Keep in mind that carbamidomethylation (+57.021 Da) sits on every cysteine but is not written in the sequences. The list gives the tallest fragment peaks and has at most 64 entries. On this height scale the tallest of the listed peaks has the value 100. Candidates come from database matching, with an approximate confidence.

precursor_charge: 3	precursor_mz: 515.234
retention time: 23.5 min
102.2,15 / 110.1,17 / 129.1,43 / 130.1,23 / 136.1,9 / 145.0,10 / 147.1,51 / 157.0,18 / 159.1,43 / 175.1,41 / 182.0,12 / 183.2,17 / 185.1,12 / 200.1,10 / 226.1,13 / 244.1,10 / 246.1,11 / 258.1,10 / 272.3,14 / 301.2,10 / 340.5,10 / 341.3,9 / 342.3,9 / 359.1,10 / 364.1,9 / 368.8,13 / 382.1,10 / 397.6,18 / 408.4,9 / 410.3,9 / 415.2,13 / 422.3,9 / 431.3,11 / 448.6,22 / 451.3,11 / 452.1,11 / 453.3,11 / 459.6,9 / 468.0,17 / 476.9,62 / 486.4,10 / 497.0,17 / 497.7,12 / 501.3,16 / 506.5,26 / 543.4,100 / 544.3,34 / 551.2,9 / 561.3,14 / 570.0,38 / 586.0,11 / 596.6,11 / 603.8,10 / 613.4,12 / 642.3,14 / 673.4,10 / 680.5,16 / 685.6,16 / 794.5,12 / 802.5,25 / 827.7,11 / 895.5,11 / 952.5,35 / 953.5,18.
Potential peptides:
- SSSGSWGTGGHPSPSR (near certain, 99%)
Modified residues: none
Chemical formula: C63H94N22O24
Theoretical neutral mass: 1542.6811 Da
Cleavages seen: 8 of 15
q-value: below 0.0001
Organism: Mus musculus
Order not shown by the fragments: S1-G4, P12-S13, P14-R16
Fragment ions:
102.2,15 (n/a) / 110.1,17 (immonium H) / 129.1,43 (n/a) / 130.1,23 (n/a) / 136.1,9 (n/a) / 145.0,10 (n/a) / 147.1,51 (a2) / 157.0,18 (b2-H2O or y1-H2O) / 159.1,43 (immonium W) / 175.1,41 (y1 or b2) / 182.0,12 (n/a) / 183.2,17 (n/a) / 185.1,12 (n/a) / 200.1,10 (n/a) / 226.1,13 (n/a) / 244.1,10 (b3-H2O or y2-H2O) / 246.1,11 (n/a) / 258.1,10 (n/a) / 272.3,14 (y5²⁺) / 301.2,10 (b4-H2O) / 340.5,10 (n/a) / 341.3,9 (n/a) / 342.3,9 (n/a) / 359.1,10 (y3) / 364.1,9 (n/a) / 368.8,13 (n/a) / 382.1,10 (n/a) / 397.6,18 (y8²⁺) / 408.4,9 (n/a) / 410.3,9 (n/a) / 415.2,13 (n/a) / 422.3,9 (n/a) / 431.3,11 (n/a) / 448.6,22 (y9²⁺) / 451.3,11 (n/a) / 452.1,11 (n/a) / 453.3,11 (n/a) / 459.6,9 (n/a) / 468.0,17 (n/a) / 476.9,62 (y10²⁺) / 486.4,10 (n/a) / 497.0,17 (n/a) / 497.7,12 (n/a) / 501.3,16 (b11²⁺) / 506.5,26 (n/a) / 543.4,100 (y5) / 544.3,34 (y5 iso1) / 551.2,9 (n/a) / 561.3,14 (n/a) / 570.0,38 (y11²⁺) / 586.0,11 (n/a) / 596.6,11 (n/a) / 603.8,10 (n/a) / 613.4,12 (y12²⁺) / 642.3,14 (n/a) / 673.4,10 (n/a) / 680.5,16 (y6) / 685.6,16 (y14²⁺ or b15²⁺) / 794.5,12 (y8) / 802.5,25 (n/a) / 827.7,11 (n/a) / 895.5,11 (y9) / 952.5,35 (y10) / 953.5,18 (y10 iso1).

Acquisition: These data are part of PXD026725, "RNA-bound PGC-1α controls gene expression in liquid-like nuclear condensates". Organism: Mus musculus. Proteins were digested with trypsin. MS2 resolution: low (0.5 m/z tolerance).